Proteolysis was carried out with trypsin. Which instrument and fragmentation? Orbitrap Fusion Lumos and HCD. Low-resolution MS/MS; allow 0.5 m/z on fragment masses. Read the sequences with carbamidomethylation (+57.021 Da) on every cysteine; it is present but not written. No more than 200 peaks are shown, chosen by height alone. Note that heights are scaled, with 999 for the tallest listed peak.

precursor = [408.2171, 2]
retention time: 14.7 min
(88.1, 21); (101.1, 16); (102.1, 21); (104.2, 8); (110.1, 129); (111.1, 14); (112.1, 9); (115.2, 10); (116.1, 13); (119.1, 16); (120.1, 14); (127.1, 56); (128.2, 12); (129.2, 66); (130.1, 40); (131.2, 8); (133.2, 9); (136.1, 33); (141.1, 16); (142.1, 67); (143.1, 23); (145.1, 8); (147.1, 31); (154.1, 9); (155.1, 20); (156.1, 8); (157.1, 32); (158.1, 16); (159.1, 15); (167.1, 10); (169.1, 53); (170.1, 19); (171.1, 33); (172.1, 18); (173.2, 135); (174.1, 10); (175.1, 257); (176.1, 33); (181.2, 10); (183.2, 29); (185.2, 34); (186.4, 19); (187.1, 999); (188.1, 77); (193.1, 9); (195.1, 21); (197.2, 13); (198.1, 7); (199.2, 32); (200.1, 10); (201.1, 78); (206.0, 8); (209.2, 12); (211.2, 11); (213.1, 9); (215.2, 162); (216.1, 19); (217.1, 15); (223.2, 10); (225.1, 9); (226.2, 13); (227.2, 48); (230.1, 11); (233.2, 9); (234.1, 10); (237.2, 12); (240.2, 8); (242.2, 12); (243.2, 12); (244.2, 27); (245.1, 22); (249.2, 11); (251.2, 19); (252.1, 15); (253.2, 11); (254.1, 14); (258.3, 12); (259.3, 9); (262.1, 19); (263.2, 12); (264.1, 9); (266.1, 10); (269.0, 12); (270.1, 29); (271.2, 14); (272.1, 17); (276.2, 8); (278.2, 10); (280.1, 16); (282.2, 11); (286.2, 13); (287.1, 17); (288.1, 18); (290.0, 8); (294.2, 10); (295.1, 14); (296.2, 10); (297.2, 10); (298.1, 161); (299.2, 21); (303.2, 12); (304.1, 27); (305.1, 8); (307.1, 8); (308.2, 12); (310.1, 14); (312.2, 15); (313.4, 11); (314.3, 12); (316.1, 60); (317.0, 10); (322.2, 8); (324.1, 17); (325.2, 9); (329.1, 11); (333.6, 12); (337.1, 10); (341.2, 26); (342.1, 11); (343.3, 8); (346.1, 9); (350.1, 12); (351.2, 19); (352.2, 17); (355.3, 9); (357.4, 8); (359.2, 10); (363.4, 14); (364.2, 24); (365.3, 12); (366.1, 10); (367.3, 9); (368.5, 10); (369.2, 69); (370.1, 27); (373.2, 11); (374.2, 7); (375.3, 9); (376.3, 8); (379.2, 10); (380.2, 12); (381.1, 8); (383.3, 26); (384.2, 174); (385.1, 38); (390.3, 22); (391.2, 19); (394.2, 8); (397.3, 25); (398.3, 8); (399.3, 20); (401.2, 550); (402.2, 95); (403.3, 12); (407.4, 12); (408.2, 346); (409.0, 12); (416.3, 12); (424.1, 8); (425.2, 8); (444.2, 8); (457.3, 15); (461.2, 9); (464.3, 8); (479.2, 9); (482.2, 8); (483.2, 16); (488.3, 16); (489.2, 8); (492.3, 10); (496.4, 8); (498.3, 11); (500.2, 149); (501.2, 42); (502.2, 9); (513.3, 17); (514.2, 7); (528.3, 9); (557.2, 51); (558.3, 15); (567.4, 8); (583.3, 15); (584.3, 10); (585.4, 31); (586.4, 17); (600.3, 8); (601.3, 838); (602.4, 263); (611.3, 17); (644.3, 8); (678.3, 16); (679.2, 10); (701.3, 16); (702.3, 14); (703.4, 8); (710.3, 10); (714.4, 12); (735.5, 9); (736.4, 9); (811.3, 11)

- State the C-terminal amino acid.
  R (arginine).

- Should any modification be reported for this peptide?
  No modifications to list.

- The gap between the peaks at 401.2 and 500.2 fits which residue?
  A difference of 99.0 is observed; it matches valine (V), residue mass 99.1.

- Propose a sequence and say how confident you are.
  {"DVTVPER": "98%"}

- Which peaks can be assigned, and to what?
  175.1 is y1; 304.1 is y2; 401.2 is y3; 500.2 is y4; 601.3 is y5; 215.2 is b2; 316.1 is b3; 157.1 is y1-H2O; 383.3 is y3-H2O; 384.2 is y3-NH3; 298.1 is b3-H2O; 397.3 is b4-H2O; 88.1 is a1; 187.1 is a2; 385.1 is y3-NH3+i; 398.3 is b4-H2O+i; 402.2 is y3+i; 501.2 is y4+i; 602.4 is y5+i

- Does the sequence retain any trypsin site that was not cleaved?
  None were missed.

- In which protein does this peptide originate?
  Titin (TTN, Q8WZ42), residues 12421 to 12427.

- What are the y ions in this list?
  y1, y2, y3, y4 and y5.